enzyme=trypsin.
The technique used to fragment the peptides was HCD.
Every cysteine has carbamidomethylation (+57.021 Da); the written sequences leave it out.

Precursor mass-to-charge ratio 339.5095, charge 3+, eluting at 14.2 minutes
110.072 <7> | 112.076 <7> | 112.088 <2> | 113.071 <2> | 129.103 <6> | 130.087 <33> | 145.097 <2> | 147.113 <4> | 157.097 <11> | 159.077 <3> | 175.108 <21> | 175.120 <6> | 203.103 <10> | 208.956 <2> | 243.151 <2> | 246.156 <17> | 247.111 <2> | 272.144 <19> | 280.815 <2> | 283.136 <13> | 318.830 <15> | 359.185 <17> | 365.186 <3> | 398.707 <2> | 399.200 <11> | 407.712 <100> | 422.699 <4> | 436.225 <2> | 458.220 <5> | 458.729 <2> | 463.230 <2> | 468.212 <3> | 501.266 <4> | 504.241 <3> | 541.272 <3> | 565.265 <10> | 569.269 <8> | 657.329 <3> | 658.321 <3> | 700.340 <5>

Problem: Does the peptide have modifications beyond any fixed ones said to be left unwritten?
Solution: No, there is none to report.

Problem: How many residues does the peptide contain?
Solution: A total of 9 residues.

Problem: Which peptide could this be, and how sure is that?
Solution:
1) TTPGREEAR, 0.99

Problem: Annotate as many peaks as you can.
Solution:
  112.088 immonium R-17
  175.108 a2
  175.120 y1
  203.103 b2
  246.156 y2
  272.144 y7^3+
  359.185 y6^2+
  398.707 y7-18^2+
  399.200 y7-17^2+
  407.712 y7^2+
  504.241 y4
  569.269 PGREE internal
  700.340 y6-17